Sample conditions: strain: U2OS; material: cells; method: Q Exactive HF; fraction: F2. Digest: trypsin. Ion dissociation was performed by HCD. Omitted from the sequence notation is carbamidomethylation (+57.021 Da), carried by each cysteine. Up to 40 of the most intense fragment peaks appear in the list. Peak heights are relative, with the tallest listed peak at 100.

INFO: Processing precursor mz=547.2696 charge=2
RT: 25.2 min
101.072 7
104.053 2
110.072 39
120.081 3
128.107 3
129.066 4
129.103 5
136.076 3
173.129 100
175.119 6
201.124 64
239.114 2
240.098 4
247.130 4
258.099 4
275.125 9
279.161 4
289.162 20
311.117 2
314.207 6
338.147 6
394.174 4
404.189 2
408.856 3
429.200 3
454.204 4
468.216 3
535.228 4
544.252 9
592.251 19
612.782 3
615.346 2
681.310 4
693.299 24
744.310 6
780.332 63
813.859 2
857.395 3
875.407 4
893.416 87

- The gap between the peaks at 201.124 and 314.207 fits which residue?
  The separation is 113.083, consistent with leucine or isoleucine (L/I) at residue mass 113.084.

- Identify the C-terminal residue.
  That is arginine (R).

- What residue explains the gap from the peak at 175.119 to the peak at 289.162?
  The gap comes to 114.043. The residue that fits is asparagine (N), residue mass 114.043.

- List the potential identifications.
  TVLSTGMDNR
ID confidence: 99%
Close rivals: none

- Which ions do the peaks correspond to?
  173.129 a2 | 893.416 y8 | 201.124 b2 | 780.332 y7 | 693.299 y6 | 289.162 y2 | 592.251 y5 | 175.119 y1 | 314.207 b3 | 338.147 y6-H2O^2 | 535.228 y4 | 875.407 y8-H2O | 404.189 y3 | 104.053 Imm-M

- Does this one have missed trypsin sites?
  The peptide contains none.

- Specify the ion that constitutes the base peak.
  The signal at m/z 173.129 is annotated a2: the first 2 residues (TV), charge 1+, minus CO.

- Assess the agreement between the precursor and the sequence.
  Against the calculated m/z of 547.2690, the error is +1.2 ppm.

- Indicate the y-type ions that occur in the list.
  y1, y2, y3, y4, y5, y6, y7 and y8.